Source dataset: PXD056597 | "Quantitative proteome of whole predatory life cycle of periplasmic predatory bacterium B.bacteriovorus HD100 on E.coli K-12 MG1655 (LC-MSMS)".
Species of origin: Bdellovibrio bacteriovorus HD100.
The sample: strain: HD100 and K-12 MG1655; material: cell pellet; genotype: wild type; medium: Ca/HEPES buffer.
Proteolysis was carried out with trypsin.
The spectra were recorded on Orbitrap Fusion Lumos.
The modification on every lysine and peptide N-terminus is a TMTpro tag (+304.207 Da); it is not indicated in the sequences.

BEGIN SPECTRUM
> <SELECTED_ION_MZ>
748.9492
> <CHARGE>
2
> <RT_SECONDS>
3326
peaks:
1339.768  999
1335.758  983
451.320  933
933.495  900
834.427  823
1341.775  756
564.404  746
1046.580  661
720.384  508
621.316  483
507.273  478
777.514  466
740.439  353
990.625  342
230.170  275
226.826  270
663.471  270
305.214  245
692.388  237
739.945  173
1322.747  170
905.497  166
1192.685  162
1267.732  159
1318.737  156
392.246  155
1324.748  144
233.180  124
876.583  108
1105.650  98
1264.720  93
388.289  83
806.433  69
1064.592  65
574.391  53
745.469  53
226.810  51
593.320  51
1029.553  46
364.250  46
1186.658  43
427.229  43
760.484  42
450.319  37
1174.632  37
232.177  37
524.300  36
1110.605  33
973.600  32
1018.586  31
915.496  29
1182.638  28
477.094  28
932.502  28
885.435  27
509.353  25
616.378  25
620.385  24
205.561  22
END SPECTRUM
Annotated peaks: 451.32 -> y1, 564.40 -> y2, 663.47 -> y3, 777.51 -> y4, 876.58 -> y5, 990.63 -> y6, 1105.65 -> y7, 392.25 -> b1, 507.27 -> b2, 621.32 -> b3, 720.38 -> b4, 834.43 -> b5, 933.50 -> b6, 1046.58 -> b7, 760.48 -> y4-NH3, 973.60 -> y6-NH3, 1029.55 -> b7-NH3, 364.25 -> a1, 593.32 -> a3, 692.39 -> a4, 806.43 -> a5, 905.50 -> a6, 1018.59 -> a7, 739.95 -> prec-H2O^2, 740.44 -> prec-NH3^2, 427.23 -> NVNV internal, 305.21 -> tag ion
Peptide candidates:
* SDNVNVLK, almost certain, 99%
Modified residues: only the fixed ones
Elemental formula: C53[13C]14H115N13[15N]4O20
Bond coverage: 7 of 7
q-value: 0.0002
Taxon: Bdellovibrio bacteriovorus
Order not shown by the fragments: none